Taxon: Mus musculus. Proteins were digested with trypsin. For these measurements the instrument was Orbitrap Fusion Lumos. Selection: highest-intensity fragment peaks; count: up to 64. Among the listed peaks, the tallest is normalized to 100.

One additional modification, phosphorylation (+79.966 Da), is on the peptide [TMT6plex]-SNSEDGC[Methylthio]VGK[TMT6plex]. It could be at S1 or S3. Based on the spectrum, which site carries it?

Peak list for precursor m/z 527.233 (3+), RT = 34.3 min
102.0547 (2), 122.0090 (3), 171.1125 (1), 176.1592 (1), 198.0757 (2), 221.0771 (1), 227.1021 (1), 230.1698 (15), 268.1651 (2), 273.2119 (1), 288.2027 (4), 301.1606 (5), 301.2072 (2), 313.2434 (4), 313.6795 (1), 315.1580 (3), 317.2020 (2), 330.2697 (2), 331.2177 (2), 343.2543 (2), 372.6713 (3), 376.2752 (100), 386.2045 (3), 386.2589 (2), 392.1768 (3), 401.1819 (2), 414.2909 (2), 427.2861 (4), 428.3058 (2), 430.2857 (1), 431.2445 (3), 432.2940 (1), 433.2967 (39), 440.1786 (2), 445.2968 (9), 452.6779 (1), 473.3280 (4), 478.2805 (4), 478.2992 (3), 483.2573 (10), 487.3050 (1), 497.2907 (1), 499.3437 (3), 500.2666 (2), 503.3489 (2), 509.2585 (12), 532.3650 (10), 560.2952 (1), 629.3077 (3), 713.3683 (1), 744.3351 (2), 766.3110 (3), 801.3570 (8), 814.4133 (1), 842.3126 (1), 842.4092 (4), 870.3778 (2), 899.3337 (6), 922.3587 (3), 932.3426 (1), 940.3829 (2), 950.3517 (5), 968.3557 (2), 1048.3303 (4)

ion(s): b1 at 317.2020 and b2 at 431.2445 | fits: S3 | does not fit: S1. The location is S3: [TMT6plex]-SNS[Phospho]EDGC[Methylthio]VGK[TMT6plex].

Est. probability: 99%
Annotation: 376.2752 = y1, 433.2967 = y2, 230.1698 = whole tag, 532.3650 = y3, 801.3570 = b6-98, 899.3337 = b6, 950.3517 = b7-98, 1048.3303 = b7, 431.2445 = b2, 629.3077 = b4-98, 317.2020 = b1, 744.3351 = b5-98, 500.2666 = b3-98, 102.0547 = imm. E, 842.3126 = b5